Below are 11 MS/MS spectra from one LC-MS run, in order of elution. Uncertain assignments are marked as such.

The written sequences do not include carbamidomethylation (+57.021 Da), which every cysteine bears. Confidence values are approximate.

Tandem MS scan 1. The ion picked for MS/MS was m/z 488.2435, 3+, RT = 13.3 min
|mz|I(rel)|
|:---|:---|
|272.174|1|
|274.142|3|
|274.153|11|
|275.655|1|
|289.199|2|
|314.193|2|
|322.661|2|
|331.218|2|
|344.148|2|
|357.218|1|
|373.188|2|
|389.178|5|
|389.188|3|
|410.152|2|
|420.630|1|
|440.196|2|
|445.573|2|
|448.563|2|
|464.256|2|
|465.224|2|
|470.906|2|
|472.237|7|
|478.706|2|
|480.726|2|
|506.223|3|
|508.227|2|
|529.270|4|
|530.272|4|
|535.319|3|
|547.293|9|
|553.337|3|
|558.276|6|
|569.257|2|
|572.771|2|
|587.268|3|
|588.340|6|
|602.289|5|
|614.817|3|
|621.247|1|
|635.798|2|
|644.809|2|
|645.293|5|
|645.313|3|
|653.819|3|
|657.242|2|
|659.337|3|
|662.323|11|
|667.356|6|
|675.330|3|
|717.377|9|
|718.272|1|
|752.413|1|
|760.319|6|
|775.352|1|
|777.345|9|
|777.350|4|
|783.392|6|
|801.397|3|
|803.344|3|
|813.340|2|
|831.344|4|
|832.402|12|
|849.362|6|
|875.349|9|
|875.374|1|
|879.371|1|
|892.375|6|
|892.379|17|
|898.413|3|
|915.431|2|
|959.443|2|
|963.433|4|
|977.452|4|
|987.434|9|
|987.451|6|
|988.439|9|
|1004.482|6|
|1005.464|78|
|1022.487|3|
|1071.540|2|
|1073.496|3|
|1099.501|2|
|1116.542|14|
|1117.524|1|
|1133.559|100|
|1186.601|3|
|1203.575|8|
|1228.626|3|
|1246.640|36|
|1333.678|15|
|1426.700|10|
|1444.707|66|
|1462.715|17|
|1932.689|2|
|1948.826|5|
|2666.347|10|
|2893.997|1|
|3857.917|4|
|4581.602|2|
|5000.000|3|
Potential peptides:
- ESIKLDDDSERR: 0.99
Ions assigned:
y4++ 274.153
y2-NH3+ 314.193
y5-H2O++ 322.661
y2+ 331.218
int LDD 344.148
y6++ 389.178
y4-NH3+ 530.272
y4+ 547.293
b5-H2O+ 553.337
y9-H2O++ 558.276
y10-H2O++ 614.817
b11-H2O++ 635.798
b11++ 644.809
y5-NH3+ 645.293
y5+ 662.323
y6-NH3+ 760.319
y6+ 777.350
b7-H2O+ 783.392
b7+ 801.397
y7-NH3+ 875.349
y7+ 892.375
b8-H2O+ 898.413
y8-H2O+ 987.451
y8-NH3+ 988.439
y8+ 1005.464
y9-NH3+ 1116.542
y9+ 1133.559
y10-H2O+ 1228.626
y10+ 1246.640
y11+ 1333.678
p+ 1462.715

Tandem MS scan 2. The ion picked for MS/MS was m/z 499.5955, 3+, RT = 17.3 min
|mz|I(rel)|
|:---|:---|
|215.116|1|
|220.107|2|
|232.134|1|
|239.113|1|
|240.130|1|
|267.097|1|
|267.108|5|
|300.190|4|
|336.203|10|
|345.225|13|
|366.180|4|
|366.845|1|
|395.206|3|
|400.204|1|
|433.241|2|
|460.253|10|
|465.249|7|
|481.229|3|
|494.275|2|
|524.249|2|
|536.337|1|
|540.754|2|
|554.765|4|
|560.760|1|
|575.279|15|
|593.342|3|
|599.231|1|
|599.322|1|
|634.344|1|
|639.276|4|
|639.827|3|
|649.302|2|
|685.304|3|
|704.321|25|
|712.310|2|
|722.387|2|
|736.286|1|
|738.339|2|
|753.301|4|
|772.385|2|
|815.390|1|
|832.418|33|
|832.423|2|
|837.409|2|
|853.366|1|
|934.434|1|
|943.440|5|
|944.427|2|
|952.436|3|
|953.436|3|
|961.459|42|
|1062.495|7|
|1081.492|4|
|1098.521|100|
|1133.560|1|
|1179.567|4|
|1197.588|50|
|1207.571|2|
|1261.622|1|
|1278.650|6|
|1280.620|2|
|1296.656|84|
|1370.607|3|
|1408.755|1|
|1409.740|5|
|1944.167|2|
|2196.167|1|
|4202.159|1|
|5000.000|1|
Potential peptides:
- SIVVHEKEDDLGR: 0.99
Ions assigned:
y2-NH3+ 215.116
int HE-CO 239.113
int HE 267.108
b3+ 300.190
int VVH 336.203
y3+ 345.225
int VHE 366.180
int HEK 395.206
y4+ 460.253
int VVHE 465.249
y8++ 481.229
int VHEK 494.275
int HEKE 524.249
y9-H2O++ 540.754
y5+ 575.279
y11-H2O++ 639.827
y6+ 704.321
y7-NH3+ 815.390
y7+ 832.418
y8-NH3+ 944.427
y8+ 961.459
y9-NH3+ 1081.492
y9+ 1098.521
y10-H2O+ 1179.567
y10+ 1197.588
y11-H2O+ 1278.650
y11+ 1296.656
y12+ 1409.740

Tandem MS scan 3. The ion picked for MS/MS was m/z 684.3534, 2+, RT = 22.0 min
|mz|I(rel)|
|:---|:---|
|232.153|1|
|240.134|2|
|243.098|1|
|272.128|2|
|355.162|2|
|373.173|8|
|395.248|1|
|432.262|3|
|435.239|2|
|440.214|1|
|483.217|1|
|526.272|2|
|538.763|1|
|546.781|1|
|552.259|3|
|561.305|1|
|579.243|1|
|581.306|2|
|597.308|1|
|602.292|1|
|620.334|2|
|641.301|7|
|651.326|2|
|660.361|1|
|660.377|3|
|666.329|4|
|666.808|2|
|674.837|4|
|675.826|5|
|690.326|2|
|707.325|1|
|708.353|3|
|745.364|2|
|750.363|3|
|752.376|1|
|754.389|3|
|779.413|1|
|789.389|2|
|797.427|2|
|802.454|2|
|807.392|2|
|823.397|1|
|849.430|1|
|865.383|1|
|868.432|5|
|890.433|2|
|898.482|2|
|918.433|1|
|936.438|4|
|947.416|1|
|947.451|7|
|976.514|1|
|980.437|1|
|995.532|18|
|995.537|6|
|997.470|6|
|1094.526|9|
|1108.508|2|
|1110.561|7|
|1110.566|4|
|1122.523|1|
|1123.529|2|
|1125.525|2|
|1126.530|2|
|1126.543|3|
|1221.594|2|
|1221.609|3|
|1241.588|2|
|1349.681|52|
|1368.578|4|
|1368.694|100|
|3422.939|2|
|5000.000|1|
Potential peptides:
- EKDPTHVEWVK: 0.99
Ions assigned:
b2-H2O+ 240.134
b3-H2O+ 355.162
b3+ 373.173
y3+ 432.262
int PTHV 435.239
y9-H2O++ 546.781
int HVEW 552.259
y4+ 561.305
b10-H2O++ 602.292
y5+ 660.377
b6-H2O+ 690.326
int PTHVEW 750.363
b7-H2O+ 789.389
y6+ 797.427
y7+ 898.482
b8-H2O+ 918.433
b8+ 936.438
y8+ 995.532
a9+ 1094.526
y9+ 1110.561
b9+ 1122.523
b10+ 1221.594

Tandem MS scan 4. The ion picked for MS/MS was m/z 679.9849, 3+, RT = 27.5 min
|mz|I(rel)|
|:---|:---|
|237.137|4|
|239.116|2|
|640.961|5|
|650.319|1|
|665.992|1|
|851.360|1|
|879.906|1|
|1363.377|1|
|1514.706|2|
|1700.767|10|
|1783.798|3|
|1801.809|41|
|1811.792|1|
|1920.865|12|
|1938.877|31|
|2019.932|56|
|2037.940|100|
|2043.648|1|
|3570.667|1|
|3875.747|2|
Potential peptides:
- VHTGERPYQCTICNFR: 0.90
Ions assigned:
b2+ 237.137
y11+ 1514.706
y13+ 1700.767
y14-H2O+ 1783.798
y14+ 1801.809
y15-H2O+ 1920.865
y15+ 1938.877
p+ 2037.940

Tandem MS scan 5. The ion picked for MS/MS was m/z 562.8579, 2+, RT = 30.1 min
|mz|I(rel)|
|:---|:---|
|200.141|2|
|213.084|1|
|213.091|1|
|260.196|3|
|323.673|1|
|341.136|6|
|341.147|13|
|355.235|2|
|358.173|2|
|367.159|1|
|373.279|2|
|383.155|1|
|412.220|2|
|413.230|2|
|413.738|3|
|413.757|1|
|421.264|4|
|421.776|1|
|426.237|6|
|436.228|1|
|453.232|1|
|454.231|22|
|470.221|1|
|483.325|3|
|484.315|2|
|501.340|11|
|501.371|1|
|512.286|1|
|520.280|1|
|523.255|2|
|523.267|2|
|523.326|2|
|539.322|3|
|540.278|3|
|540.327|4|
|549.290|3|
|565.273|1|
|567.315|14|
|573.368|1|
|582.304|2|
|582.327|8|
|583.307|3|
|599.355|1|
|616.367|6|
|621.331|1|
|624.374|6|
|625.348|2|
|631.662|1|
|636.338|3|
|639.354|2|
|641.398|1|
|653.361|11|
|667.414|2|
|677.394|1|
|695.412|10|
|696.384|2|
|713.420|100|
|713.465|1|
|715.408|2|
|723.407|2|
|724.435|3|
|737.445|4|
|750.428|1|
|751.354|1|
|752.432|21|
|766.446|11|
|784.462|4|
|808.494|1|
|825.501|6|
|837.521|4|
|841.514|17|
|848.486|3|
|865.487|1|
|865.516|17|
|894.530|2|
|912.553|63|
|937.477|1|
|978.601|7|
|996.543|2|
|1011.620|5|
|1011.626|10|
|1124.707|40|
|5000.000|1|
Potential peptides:
- LVAKPDQLIK: 0.99
Ions assigned:
int AK 200.141
y2+ 260.196
int PDQ 341.147
int QLI 355.235
y3+ 373.279
int AKPD 412.220
y7++ 421.264
int PDQL 454.231
y4-NH3+ 484.315
y4+ 501.340
int PDQLI 567.315
y5+ 616.367
b6+ 624.374
y6-H2O+ 695.412
y6+ 713.420
a7+ 724.435
b7+ 752.432
a8+ 837.521
y7+ 841.514
b8-NH3+ 848.486
b8+ 865.516
y8+ 912.553
b9+ 978.601
y9+ 1011.620
p+ 1124.707

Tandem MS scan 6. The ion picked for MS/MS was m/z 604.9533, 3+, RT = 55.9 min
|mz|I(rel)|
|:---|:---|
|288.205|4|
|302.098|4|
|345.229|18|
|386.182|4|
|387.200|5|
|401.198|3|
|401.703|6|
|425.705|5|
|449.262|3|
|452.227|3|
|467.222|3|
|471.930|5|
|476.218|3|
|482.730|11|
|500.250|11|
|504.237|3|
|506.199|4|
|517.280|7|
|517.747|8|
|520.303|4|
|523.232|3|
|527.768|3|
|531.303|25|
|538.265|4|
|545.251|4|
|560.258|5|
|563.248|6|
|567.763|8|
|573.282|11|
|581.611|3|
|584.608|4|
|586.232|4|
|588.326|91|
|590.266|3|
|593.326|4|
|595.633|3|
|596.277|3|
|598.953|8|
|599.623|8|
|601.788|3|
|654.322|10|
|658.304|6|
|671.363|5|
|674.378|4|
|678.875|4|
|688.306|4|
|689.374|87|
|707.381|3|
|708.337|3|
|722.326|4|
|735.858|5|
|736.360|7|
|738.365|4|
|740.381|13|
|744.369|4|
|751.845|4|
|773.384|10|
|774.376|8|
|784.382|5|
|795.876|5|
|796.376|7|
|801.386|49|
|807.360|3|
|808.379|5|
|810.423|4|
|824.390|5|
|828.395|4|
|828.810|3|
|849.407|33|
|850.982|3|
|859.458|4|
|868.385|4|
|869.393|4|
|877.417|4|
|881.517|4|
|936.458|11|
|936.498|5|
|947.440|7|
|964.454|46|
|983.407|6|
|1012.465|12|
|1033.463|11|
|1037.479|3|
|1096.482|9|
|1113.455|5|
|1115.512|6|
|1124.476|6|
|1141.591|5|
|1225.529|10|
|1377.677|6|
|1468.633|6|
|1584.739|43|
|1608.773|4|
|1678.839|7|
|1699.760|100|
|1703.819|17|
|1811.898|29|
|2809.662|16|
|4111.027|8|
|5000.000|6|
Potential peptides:
- IDDRPGFYCTGWIGR: 0.99
Ions assigned:
y3+ 345.229
b7++ 401.198
b8++ 482.730
b4+ 500.250
y4+ 531.303
y5+ 588.326
p-H2O+++ 598.953
b6+ 654.322
y6-H2O+ 671.363
y6+ 689.374
b7+ 801.386
y7+ 849.407
a8+ 936.458
b8+ 964.454
y8+ 1012.465
a9+ 1096.482
b9+ 1124.476
b10+ 1225.529
b12+ 1468.633
y13+ 1584.739
y14+ 1699.760

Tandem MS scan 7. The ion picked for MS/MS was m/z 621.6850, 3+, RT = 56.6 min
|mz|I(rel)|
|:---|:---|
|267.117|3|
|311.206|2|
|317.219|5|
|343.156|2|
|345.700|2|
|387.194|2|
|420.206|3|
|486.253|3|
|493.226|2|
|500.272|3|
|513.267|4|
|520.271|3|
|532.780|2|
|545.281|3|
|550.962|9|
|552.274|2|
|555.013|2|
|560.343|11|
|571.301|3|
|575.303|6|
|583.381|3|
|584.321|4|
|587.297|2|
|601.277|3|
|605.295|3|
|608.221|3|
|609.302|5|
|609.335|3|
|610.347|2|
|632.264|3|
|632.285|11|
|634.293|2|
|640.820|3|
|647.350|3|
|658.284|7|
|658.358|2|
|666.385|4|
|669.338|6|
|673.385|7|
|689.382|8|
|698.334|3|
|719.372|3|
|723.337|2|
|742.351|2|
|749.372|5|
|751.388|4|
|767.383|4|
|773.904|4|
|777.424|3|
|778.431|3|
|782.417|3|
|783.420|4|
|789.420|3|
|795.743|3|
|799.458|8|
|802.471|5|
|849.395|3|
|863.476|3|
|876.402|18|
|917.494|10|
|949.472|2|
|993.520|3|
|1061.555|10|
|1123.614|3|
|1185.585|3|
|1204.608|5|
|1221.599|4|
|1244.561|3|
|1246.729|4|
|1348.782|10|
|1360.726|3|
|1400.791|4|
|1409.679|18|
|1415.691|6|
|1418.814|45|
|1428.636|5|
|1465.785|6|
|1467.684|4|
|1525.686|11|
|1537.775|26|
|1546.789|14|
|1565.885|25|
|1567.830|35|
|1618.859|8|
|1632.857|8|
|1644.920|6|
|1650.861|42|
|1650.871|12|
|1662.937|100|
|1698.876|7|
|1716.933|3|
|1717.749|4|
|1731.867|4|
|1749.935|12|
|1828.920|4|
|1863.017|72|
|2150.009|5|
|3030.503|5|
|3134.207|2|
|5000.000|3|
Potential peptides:
- LVLKEESFDLEKDLGK: 0.45
- LVLKEESFDLEKDIGK: 0.45
Ions assigned under the best match:
y3+ 317.219
int DLEK 486.253
int LKEE 500.272
y13+++ 513.267
y9++ 532.780
y14+++ 550.962
y5+ 560.343
b5+ 583.381
y11++ 640.820
y6+ 689.382
b13++ 773.904
b7+ 799.458
y7+ 802.471
y8+ 917.494
b9+ 1061.555
y12+ 1409.679
y13+ 1537.775
b13+ 1546.789
y14-H2O+ 1632.857
y14+ 1650.861
b15-H2O+ 1698.876
y15+ 1749.935
p+ 1863.017

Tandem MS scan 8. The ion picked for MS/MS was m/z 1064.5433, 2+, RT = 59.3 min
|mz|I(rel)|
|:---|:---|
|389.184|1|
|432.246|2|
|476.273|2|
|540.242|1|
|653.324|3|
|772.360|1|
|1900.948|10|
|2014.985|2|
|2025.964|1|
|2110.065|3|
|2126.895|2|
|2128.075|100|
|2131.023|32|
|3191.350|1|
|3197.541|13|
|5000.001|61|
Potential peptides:
- INPYQSSPCHIELILSEK: 0.30
- INPYQSSPCHIEIILSEK: 0.30
Ions assigned under the best match:
y4+ 476.273
b7-H2O+ 772.360
y16+ 1900.948
y17+ 2014.985
p+ 2128.075

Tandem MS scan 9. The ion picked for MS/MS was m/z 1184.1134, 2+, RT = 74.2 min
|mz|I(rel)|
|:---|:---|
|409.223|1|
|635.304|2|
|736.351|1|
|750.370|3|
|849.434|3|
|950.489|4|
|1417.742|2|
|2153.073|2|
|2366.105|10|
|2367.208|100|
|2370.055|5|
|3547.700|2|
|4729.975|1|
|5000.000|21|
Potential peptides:
- TIKDEYVTPIVEEVNLDYAR: 0.90
Ions assigned:
y3+ 409.223
b6+ 750.370
b7+ 849.434
b8+ 950.489
y12+ 1417.742
y18+ 2153.073
p+ 2367.208

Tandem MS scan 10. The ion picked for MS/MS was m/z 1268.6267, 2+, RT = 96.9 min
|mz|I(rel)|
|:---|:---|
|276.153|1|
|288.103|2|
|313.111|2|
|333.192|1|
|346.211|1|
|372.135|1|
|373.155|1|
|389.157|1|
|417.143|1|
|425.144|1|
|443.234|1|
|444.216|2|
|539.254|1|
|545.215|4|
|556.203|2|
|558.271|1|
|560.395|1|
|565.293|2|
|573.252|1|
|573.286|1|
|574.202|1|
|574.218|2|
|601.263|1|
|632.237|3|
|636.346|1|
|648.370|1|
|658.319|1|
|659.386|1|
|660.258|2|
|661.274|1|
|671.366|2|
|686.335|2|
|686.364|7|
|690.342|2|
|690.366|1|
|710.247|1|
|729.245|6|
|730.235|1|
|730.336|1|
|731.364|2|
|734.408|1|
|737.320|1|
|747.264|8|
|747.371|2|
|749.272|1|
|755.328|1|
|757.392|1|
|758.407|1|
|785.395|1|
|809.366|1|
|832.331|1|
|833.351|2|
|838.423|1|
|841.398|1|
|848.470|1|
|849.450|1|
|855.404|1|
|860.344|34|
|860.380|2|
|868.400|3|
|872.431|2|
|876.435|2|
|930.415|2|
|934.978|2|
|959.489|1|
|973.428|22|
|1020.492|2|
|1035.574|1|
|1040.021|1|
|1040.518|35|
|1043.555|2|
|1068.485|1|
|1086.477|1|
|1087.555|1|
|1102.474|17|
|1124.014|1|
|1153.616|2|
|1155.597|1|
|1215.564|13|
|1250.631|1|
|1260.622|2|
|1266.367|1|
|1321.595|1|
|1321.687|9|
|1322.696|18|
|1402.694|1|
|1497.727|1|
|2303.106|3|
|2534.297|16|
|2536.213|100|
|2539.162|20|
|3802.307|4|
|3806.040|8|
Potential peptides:
- [+42.0106]-MTDQQDIVELPAIPADAPEWVR: 0.90
Ions assigned:
y3-NH3+ 443.234
y5+ 686.364
y6+ 757.392
y7-NH3+ 855.404
y7+ 872.431
b8+ 973.428
y9+ 1040.518
b9+ 1102.474
y10+ 1153.616
b10+ 1215.564
y12+ 1321.687

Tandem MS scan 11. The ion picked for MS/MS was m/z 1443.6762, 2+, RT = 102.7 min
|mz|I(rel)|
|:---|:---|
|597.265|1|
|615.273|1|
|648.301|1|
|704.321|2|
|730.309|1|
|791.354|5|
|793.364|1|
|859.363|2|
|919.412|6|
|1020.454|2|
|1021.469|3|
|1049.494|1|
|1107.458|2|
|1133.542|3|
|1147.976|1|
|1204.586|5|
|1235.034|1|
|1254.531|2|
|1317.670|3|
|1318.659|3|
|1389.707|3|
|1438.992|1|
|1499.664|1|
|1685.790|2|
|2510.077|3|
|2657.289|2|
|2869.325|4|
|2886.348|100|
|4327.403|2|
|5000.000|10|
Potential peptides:
- DNNGTIDFTEFMLAIALTQSGDLDER: 0.90
Ions assigned:
b6-H2O+ 597.265
b6+ 615.273
y6+ 704.321
b7+ 730.309
y7+ 791.354
b8-H2O+ 859.363
y8+ 919.412
y9+ 1020.454
b10+ 1107.458
y10+ 1133.542
y11+ 1204.586
b11+ 1254.531
y12+ 1317.670
y24+ 2657.289
p+ 2886.348

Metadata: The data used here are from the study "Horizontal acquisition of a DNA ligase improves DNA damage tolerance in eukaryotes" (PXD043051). The sample was taken from Adineta vaga. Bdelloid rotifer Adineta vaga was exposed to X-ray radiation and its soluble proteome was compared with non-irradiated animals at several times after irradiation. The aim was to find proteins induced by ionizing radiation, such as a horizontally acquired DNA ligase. Sample details: material: whole animal soluble protein extract. Protease: trypsin. Acquisition instrument: timsTOF Pro.